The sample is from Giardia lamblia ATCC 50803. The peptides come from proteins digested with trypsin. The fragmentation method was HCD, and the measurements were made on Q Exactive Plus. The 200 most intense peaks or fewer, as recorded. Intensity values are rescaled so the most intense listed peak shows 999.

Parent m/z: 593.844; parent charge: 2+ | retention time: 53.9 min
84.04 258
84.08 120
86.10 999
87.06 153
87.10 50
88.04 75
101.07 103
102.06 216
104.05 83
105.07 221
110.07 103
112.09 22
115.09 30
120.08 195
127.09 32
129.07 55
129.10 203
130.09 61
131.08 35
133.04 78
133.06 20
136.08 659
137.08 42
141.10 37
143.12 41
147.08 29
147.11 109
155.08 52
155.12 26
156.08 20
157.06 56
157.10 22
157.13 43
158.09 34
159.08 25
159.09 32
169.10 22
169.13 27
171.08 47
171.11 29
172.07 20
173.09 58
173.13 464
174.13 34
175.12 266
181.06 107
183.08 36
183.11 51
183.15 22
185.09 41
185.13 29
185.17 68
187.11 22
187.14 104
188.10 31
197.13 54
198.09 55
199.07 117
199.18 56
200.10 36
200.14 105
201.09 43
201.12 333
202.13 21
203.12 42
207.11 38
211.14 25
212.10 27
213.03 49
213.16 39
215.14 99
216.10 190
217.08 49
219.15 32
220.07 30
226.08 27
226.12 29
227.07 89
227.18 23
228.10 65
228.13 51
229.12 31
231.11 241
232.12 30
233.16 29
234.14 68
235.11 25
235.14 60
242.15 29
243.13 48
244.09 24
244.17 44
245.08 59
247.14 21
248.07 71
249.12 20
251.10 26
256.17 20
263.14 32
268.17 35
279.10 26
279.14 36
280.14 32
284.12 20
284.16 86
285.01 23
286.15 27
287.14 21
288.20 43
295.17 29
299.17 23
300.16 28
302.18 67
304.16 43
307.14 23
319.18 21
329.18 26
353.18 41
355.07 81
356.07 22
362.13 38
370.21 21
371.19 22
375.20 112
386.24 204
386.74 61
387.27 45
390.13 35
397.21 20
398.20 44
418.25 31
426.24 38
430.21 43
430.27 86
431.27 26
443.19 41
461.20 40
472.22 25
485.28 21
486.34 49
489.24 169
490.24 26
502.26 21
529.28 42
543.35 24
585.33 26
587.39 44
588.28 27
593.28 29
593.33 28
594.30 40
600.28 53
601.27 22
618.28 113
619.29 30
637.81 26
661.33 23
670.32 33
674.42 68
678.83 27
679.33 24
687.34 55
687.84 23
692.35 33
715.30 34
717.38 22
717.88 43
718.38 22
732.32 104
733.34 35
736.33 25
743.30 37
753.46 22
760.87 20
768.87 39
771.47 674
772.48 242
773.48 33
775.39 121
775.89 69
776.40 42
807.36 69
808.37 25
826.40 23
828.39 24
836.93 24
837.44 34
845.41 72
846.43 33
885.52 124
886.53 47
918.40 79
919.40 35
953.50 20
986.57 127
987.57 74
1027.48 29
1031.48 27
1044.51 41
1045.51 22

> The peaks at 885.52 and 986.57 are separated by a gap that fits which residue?
Gap of 101.05 observed, consistent with residue mass 101.05 for threonine (T).

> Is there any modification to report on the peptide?
No, nothing to report.

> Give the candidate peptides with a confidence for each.
SLTNPSTVVLR
Match probability: 99%

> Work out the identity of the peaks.
86.10: imm L/I; 87.06: imm N; 87.10: imm L/I 13C; 112.09: imm R-NH3; 158.09: y1-NH3; 173.13: a2; 174.13: a2 13C; 175.12: y1; 183.11: b2-H2O; 201.12: b2; 202.13: b2 13C; 284.16: b3-H2O; 288.20: y2; 329.18: int. LTN; 386.24: y7²⁺; 386.74: y7²⁺ 13C; 387.27: y3; 398.20: b4-H2O; 426.24: int. LTNP; 485.28: y9-NH3²⁺; 486.34: y4; 585.33: p-NH3²⁺; 587.39: y5; 674.42: y6; 753.46: y7-H2O; 771.47: y7; 772.48: y7 13C; 773.48: y7 13C2; 885.52: y8; 886.53: y8 13C; 986.57: y9; 987.57: y9 13C